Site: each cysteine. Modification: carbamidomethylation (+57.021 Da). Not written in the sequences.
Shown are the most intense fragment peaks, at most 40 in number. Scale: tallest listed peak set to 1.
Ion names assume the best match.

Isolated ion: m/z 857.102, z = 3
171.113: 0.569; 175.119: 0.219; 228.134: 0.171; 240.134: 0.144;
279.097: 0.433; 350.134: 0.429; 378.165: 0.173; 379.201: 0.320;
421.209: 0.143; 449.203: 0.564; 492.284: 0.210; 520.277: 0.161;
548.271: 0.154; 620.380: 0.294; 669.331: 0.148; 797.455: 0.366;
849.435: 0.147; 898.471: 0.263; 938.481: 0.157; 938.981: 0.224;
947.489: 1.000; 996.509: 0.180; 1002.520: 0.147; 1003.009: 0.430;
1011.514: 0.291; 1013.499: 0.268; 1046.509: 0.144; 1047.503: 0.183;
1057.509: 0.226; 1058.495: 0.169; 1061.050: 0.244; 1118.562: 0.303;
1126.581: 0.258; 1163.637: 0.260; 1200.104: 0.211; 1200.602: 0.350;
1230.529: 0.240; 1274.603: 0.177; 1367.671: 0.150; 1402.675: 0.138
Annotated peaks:
| m/z | ion |
|---|---|
| 379.201 | y3 +TMK |
| 492.284 | y4 +L |
| 620.380 | y5 +K |
| 898.471 | y7 +YD |
| 1013.499 | y8 +D |
| 1126.581 | y9 +L |
| 947.489 | y16²⁺ |
| 1011.514 | y17²⁺ +Q |
| 1061.050 | y18²⁺ +V |
| 1118.562 | y19²⁺ +D |
| 1200.104 | y20²⁺ +Y |
| 171.113 | b2 +VA |
| 449.203 | b4 +YD |
| 548.271 | b5 +V |
| 938.481 | y16-H2O²⁺ |
| 938.981 | y16-NH3²⁺ |
| 1002.520 | y17-H2O²⁺ |
| 1003.009 | y17-NH3²⁺ |
| 421.209 | a4 |
| 520.277 | a5 |
| 228.134 | internal VQ |
| 279.097 | internal YD |
| 350.134 | internal AYD |
| 378.165 | internal YDV |
| 669.331 | internal PTREGQ |
| 1200.602 | y20²⁺ iso1 |
Candidate sequences:
- VAYDVQPTREGQVLDYDKLTMK (0.99)
Monoisotopic mass: 2568.2894 Da
Bonds covered: 11 of 21
Source protein: DNA-directed RNA polymerase subunit alpha (rpoA, Q5LW32)
Taxon: Ruegeria pomeroyi
Precursor neutral mass: 2568.284 Da
Stretches of unproven order: V1-A2, P7-V13, Y16-D17, T20-K22

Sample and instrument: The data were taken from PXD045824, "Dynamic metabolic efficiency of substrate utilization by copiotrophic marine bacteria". The study covers Alteromonas macleodii and Ruegeria pomeroyi DSS-3. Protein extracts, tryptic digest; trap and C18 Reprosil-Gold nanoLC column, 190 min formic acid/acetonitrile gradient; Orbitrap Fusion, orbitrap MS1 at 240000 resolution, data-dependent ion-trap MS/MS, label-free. Sample details: strain: DSS-3; material: cells; medium: glucose + acetate. enzyme=trypsin. These spectra were measured on Orbitrap Fusion.